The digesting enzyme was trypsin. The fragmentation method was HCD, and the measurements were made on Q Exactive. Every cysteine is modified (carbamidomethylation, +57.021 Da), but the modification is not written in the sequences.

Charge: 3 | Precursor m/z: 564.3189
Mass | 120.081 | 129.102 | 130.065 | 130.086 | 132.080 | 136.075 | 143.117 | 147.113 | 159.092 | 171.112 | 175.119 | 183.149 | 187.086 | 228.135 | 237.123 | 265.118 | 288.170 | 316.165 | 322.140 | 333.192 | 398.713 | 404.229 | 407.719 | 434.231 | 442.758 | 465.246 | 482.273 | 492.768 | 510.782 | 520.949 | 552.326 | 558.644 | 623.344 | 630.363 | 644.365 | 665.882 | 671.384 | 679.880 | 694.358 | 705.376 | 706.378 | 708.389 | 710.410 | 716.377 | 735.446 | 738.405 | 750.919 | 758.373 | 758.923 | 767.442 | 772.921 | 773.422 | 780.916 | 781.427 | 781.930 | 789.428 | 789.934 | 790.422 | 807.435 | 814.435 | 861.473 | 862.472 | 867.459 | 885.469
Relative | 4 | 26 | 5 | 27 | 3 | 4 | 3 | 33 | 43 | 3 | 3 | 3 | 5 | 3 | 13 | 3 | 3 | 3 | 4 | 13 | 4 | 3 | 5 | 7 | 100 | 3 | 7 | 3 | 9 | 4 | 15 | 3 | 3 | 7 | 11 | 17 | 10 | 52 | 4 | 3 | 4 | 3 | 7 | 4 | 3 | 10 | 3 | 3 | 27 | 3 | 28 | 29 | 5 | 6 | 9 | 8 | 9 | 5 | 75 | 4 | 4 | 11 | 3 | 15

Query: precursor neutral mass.
Applying (m/z − 1.00728) × 3 yields 1689.935 Da.

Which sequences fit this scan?
IPDRLPDGRPAVAWK [confident]

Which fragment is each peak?
y8²⁺ 442.76
b7 807.44
b13²⁺ 679.88
W immonium 159.09
y1 147.11
b14²⁺ isotope 773.42
b14²⁺ 772.92
y1-NH3 130.09
y1-H2O 129.10
y2 333.19
b12²⁺ 644.37
y6 671.38
b9²⁺ 510.78
y14²⁺ isotope 789.93
y14²⁺ 789.43
b4 482.27
y14-NH3²⁺ 780.92
y2-NH3 316.17
y3 404.23
internal AV-CO 143.12
internal AV 171.11
p-NH3³⁺ 558.64
a2 183.15
b4-NH3 465.25

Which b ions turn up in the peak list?
b4, b7, b9, b12, b13 and b14.